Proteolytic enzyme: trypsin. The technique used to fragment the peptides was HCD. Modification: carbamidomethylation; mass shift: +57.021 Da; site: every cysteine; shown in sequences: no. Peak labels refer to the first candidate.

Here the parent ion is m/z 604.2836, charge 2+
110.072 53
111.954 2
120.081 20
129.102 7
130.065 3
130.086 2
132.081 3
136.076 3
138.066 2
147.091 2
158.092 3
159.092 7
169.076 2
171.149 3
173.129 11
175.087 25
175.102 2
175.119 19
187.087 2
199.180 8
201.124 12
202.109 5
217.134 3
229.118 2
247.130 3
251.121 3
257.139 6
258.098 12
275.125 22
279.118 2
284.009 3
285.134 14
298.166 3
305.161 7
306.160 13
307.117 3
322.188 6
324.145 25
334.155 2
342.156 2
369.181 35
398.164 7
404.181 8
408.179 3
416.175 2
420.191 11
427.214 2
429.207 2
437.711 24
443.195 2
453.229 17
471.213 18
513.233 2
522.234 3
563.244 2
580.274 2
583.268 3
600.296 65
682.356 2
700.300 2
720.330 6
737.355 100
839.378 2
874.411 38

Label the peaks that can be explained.
110.07: Imm-H | 120.08: Imm-F | 158.09: y1-NH3 | 159.09: Imm-W | 175.12: y1 | 247.13: internal HH-CO | 251.12: internal FM-CO | 257.14: internal HF-CO | 275.13: internal HH | 279.12: internal FM | 285.13: internal HF | 305.16: y2-NH3 | 306.16: a2 | 322.19: y2 | 324.15: internal WH | 334.16: b2 | 369.18: y5^2 | 416.18: internal HFM | 437.71: y6^2 | 453.23: y3 | 471.21: b3 | 522.23: y7-NH3^2 | 563.24: internal HFMF | 583.27: y4-NH3 | 600.30: y4 | 720.33: y5-NH3 | 737.36: y5 | 874.41: y6

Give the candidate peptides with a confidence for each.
{"FWHHFMFR": "99%"}